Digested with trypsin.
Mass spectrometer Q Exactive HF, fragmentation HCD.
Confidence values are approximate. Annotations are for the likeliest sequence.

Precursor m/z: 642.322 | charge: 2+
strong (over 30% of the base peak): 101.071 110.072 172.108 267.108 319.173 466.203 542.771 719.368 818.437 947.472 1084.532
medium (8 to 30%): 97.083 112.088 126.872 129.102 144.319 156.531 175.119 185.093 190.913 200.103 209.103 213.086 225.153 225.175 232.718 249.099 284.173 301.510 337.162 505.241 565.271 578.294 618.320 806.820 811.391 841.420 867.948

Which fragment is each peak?
175.119 (y1 +R), 319.173 (y3 +GS), 505.241 (y5 +AD), 618.320 (y6 +L), 719.368 (y7 +T), 818.437 (y8 +V), 947.472 (y9 +E), 1084.532 (y10 +H), 542.771 (y10^2), 578.294 (y11^2 +A), 200.103 (b2 +[Carbamidomethyl]-AA), 337.162 (b3 +H), 466.203 (b4 +E), 565.271 (b5 +V), 101.071 (a1), 172.108 (a2), 209.103 (internal AH), 249.099 (internal HE-18), 267.108 (internal HE), 110.072 (imm. H), 112.088 (imm. R-17)

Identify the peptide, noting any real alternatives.
[Carbamidomethyl]-AAHEVTLADGSR
Probability: 0.90